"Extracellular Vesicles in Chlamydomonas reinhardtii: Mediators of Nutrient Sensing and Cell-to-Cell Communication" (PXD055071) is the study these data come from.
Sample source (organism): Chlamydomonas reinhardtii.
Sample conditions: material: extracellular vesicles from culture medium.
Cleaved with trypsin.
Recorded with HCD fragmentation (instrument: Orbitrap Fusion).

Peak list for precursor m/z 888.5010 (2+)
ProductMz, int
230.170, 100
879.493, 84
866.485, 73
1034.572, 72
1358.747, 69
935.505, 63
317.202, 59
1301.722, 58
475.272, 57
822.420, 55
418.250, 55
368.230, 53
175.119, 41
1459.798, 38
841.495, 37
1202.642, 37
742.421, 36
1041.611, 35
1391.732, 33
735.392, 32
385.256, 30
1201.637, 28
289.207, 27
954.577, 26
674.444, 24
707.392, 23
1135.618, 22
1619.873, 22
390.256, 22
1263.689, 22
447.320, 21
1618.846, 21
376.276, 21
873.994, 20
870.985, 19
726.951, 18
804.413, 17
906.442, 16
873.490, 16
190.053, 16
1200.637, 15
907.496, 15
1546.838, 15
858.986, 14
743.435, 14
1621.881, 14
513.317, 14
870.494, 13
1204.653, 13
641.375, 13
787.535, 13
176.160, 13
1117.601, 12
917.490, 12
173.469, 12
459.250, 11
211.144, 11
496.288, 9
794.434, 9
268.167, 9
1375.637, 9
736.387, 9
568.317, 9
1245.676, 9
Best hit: (+229.16)-STGPYSLVTQQPLR 99%
Mods: a TMT 6/10/11-plex tag on the N-terminus
Chemical formula: C76[13C]4H131N20[15N]O24
Mass error: +5.3 ppm
Bonds covered: 11 of 13
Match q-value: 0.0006
Source protein: DNA-directed RNA polymerase subunit beta C-terminal section (rpoB2, Q8HTL7)
Position in protein: 474-487
Precursor neutral mass: 1774.987 Da
Order not shown by the fragments: P4-Y5, P12-L13
Assignments: y1 (175.119); PL internal (211.144); whole tag (230.170); a1 (289.207); b1 (317.202); y3-NH3 (368.230); y3 (385.256); a2 (390.256); b2 (418.250); b3 (475.272); y4-NH3 (496.288); y4 (513.317); y5 (641.375); a5 (707.392); b5 (735.392); y6 (742.421); b6-H2O (804.413); b6 (822.420); y7 (841.495); p-H2O^2 (879.493); b7-H2O (917.490); b7 (935.505); y8 (954.577); b8 (1034.572); y9 (1041.611); b9-H2O (1117.601); b9 (1135.618); b10-H2O (1245.676); b10 (1263.689); y11 (1301.722); y12 (1358.747); b11 (1391.732); y13 (1459.798)